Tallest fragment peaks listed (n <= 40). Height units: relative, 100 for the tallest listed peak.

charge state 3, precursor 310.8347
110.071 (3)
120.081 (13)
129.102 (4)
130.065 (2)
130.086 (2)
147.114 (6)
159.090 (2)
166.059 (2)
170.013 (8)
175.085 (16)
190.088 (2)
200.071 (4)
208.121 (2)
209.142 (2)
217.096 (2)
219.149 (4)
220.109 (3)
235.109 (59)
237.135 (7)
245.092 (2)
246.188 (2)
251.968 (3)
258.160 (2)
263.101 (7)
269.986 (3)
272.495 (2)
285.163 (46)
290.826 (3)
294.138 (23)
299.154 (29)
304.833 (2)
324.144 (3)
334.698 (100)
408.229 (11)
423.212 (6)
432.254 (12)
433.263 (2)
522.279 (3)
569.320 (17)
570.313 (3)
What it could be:
#1 DFVHWVK (0.99)
Monoisotopic mass: 929.4759 Da
Mass error: +6.8 ppm
Intensity explained: 73%
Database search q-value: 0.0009
Observed mass: 929.482 Da
Fragment assignments:
mz,ion
147.114,y1
432.254,y3
569.320,y4
285.163,y4 2+
334.698,y5 2+
408.229,y6 2+
263.101,b2
129.102,y1-H2O
130.086,y1-NH3
208.121,y3-NH3 2+
245.092,b2-H2O
235.109,a2
304.833,parent-H2O 3+
209.142,internal-VH-CO
237.135,internal-VH
324.144,internal-HW
423.212,internal-VHW
522.279,internal-VHWV
110.071,imm. H
120.081,imm. F
159.090,imm. W

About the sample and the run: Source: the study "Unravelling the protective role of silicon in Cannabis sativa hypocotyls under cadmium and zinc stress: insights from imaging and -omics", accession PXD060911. The specimen is from Cannabis sativa. The proteins were cleaved with trypsin. Spectra from TripleTOF 6600, fragmentation method CID.